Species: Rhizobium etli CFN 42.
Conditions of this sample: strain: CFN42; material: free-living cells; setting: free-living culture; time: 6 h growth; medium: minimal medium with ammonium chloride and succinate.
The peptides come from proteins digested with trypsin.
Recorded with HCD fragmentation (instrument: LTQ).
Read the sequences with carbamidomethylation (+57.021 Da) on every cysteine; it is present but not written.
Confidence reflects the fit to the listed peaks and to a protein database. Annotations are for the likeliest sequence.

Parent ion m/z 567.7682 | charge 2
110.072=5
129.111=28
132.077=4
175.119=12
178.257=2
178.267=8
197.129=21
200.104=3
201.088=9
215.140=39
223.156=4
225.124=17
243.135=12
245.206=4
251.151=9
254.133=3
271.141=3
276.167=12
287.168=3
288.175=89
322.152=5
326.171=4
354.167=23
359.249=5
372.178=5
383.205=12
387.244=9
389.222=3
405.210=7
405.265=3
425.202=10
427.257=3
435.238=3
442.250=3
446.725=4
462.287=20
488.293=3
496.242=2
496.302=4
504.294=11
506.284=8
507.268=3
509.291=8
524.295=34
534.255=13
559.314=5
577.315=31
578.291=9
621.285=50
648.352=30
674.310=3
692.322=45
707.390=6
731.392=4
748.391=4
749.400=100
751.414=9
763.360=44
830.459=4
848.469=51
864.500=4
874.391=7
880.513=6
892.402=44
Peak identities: 175.119: y_1, 276.167: y_2, 405.210: y_3, 534.255: y_4, 621.285: y_5, 692.322: y_6, 763.360: y_7, 892.402: y_8, 243.135: b_2, 372.178: b_3, 674.310: y_6-H2O, 874.391: y_8-H2O, 225.124: b_2-H2O, 354.167: b_3-H2O, 425.202: b_4-H2O, 496.242: b_5-H2O, 215.140: a_2
Rank 1: ELEAASEETR (confidence 99%)
Mods: none
Molecular formula: C45H75N13O21
Calculated mass: 1133.5200 Da
Error: +1.6 ppm
Intensity explained: 36%
Cleavages seen: 8 of 9
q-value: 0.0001
Species: Rhizobium etli
Residues whose order the peaks leave open: E1-L2